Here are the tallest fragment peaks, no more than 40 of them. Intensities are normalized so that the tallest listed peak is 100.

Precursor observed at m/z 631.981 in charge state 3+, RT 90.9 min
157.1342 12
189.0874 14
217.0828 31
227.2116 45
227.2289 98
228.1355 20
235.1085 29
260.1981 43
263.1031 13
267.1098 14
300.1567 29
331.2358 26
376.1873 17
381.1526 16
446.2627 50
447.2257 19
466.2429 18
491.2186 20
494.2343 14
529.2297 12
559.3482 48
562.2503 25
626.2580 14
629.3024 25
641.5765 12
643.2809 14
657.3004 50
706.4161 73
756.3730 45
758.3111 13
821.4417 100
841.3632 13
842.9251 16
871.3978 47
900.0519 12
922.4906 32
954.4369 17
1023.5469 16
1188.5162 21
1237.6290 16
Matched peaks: 189.0874 internal N[+0.9840]T-28; 217.0828 internal N[+0.9840]T; 228.1355 b(2); 235.1085 internal DF-28; 260.1981 y(2); 263.1031 internal DF; 267.1098 internal EH; 300.1567 internal LDA; 331.2358 y(3); 376.1873 internal DFL; 381.1526 internal NEH; 446.2627 y(4); 447.2257 internal FLDA; 466.2429 a(4); 491.2186 internal DFLD; 494.2343 b(4); 559.3482 y(5); 629.3024 a(5); 657.3004 b(5); 706.4161 y(6); 756.3730 b(6); 821.4417 y(7); 871.3978 b(7); 922.4906 y(8); 954.4369 b(8)-18; 1023.5469 y(9); 1188.5162 b(10); 1237.6290 y(11)
Suggested sequence: LNEHYVN[+0.9840]TTDFLDAIK
Match confidence: near certain, 99%
Mods: deamidation on N7
Molecular formula: C85H128N20O29
Theoretical neutral mass: 1892.9156 Da
Backbone bonds with an ion: 12 of 15
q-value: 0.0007
Protein's organism: Danio rerio

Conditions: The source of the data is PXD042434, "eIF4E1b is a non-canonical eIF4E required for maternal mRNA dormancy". The biological source of the sample is Danio rerio. Protease for the digest: trypsin. Ion dissociation was performed by HCD.